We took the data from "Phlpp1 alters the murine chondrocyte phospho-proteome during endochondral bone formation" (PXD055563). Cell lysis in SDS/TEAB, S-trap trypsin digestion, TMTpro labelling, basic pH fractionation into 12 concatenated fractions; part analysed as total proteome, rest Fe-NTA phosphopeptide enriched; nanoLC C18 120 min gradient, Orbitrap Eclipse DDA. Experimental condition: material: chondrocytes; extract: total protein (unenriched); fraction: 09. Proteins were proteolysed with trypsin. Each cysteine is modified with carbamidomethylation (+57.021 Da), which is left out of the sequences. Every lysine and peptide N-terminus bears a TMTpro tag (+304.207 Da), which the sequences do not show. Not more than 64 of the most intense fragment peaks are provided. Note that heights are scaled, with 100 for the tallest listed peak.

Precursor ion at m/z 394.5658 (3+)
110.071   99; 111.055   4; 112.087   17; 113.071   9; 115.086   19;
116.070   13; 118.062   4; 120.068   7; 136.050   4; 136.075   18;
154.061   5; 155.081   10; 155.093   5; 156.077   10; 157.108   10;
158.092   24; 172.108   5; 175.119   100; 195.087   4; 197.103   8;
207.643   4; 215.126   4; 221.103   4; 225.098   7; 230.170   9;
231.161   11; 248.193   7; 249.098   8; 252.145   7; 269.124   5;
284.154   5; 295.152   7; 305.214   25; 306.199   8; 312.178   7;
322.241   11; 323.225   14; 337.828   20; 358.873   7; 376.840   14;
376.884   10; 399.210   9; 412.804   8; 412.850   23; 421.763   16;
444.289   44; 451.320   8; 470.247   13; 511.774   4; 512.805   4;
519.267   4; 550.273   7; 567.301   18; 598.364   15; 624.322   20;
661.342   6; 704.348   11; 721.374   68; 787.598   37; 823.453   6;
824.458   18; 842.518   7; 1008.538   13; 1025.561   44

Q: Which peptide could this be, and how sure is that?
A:
1) RPGPASHR (99%)

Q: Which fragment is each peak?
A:
ion	m/z
Imm-H	110.071
Imm-R-NH3	112.087
int PG	155.081
y1-H2O	157.108
y1-NH3	158.092
y1	175.119
int SH-CO	197.103
int SH	225.098
b1^2	231.161
y5^2	284.154
y2-NH3	295.152
tag ion	305.214
y2	312.178
y3	399.210
y4	470.247
y5-NH3	550.273
y5	567.301
b3-NH3	598.364
y6	624.322
y7-NH3	704.348
y7	721.374